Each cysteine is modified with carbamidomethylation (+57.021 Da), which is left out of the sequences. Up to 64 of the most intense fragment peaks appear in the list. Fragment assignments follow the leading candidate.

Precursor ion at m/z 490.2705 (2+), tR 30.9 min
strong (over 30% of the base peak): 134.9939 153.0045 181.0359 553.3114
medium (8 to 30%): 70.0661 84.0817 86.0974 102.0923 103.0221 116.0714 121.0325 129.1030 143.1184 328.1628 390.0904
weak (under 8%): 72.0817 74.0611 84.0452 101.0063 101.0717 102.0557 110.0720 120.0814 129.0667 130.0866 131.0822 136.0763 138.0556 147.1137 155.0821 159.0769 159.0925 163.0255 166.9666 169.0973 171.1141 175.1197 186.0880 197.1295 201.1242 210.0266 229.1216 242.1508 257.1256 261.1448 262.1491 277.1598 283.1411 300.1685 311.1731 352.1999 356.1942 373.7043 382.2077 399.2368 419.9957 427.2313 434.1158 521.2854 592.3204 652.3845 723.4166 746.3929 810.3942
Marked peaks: immonium P (70.0661) | immonium V (72.0817) | a2 (101.0717) | b2 (129.0667) | y1 (175.1197) | b3 (186.0880) | b4 (257.1256) | y5++ (277.1598) | a5 (300.1685) | b5 (328.1628) | y3-NH3 (352.1999) | a6 (399.2368) | b6 (427.2313) | y5 (553.3114) | y6 (652.3845) | y7 (723.4166)
Best match: AGGAAVPSPPR (0.99)
Modified residues: none | Elemental formula: C42H70N14O13 | Matched intensity: 19% | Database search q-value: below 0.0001 | From protein: polyribonucleotide nucleotidyltransferase (Esi_0181_0016, D8LGU0) | Location: 765-775 | Order not fixed by the main ion series: A1-G2, P7-P10
Probable co-eluting peptide: AVAM(+15.99)AFQAR/2 at m/z 490.75, with b2 (171.1141) | b3 (242.1508) | y4 (521.2854) | y5 (592.3204) | y7 (810.3942)

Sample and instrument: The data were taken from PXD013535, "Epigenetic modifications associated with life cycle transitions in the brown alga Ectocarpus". Source species: Ectocarpus siliculosus. Proteolysis: trypsin. Fragmentation: HCD; instrument: Q Exactive HF-X.